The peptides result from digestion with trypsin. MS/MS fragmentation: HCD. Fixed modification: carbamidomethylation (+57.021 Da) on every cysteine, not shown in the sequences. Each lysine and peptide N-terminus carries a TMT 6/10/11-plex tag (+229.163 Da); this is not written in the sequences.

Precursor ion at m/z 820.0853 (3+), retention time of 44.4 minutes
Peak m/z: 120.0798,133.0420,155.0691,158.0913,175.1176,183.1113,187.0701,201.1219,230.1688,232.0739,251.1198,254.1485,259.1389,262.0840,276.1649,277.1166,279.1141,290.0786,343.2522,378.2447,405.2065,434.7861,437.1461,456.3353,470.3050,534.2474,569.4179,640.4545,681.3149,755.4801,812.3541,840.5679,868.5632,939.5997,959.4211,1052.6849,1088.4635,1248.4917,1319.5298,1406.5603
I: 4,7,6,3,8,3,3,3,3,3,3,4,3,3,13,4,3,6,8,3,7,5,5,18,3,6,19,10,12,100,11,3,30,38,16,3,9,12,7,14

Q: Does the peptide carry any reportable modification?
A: None.

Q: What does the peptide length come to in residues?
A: The peptide is 19 residues long.

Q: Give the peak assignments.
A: 755.4801 b5; 939.5997 b7; 868.5632 b6; 569.4179 b3; 456.3353 b2; 959.4211 y7; 1406.5603 y11; 276.1649 y2; 1248.4917 y9; 681.3149 y5; 812.3541 y6; 640.4545 b4; 1088.4635 y8; 343.2522 b1; 175.1176 y1; 1319.5298 y10; 133.0420 imm C(cam); 405.2065 y3; 290.0786 internal CE; 534.2474 y4; 437.1461 internal CEF; 277.1166 internal EF; 120.0798 imm F; 230.1688 cleaved tag; 187.0701 internal AD; 1052.6849 b8; 840.5679 a6; 183.1113 internal IS-H2O; 158.0913 y1-NH3; 251.1198 internal FM-CO; 201.1219 internal IS; 262.0840 internal CE-CO; 259.1389 y2-NH3; 232.0739 internal AC; 279.1141 internal FM

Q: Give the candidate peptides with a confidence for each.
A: LLIADLAISACEFMFEETR (0.99)

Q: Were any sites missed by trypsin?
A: None were missed.

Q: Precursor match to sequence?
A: The deviation from the calculated m/z of 820.0902 is -5.9 ppm.

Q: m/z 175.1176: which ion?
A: The identity of the m/z 175.1176 peak is y1: the last residue (R), charge 1+.

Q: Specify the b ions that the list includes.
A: b1, b2, b3, b4, b5, b6, b7 and b8.